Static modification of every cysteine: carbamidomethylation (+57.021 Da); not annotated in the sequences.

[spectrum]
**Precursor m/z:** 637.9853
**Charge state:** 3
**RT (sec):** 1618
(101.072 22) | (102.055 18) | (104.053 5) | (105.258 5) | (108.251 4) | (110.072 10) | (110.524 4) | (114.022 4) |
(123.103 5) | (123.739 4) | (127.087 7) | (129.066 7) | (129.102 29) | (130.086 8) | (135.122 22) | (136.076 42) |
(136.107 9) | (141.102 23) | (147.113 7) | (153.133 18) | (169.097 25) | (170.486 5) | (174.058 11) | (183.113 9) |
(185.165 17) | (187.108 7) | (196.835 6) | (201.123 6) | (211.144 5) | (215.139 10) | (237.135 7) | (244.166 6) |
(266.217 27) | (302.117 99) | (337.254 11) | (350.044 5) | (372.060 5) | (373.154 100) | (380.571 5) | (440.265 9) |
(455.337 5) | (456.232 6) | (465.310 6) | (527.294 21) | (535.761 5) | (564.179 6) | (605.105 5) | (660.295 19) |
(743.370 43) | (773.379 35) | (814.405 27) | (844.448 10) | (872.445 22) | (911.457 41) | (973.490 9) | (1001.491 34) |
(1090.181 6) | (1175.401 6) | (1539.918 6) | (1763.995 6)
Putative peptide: ESSREALVEPASESPRPA [firm]
Modifications: none
Formula: C79H130N24O31
Theoretical neutral mass: 1910.9334 Da
Matched intensity: 34%
Protein: Na(+)/H(+) exchange regulatory cofactor NHE-RF1 (Nherf1, P70441)
Organism: Mus musculus
Precursor neutral mass: 1910.934 Da
Specificity: one end was not made by the enzyme
Order taken from the database: E1-A6, S12-E13, P15-R16, P17-A18
Fragment matches:
a1	102.055
y2-H2O	169.097
y2	187.108
y4	440.265
y9(2+)	456.232
y5	527.294
b6	660.295
y7	743.370
b7	773.379
y8	814.405
a8	844.448
b8	872.445
y9	911.457
a9	973.490
b9	1001.491

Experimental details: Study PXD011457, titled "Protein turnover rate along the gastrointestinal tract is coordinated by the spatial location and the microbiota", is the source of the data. The sample derives from Mus musculus. Conditions of this sample: treatment: germ-free. enzyme=trypsin. Spectra were acquired by HCD fragmentation.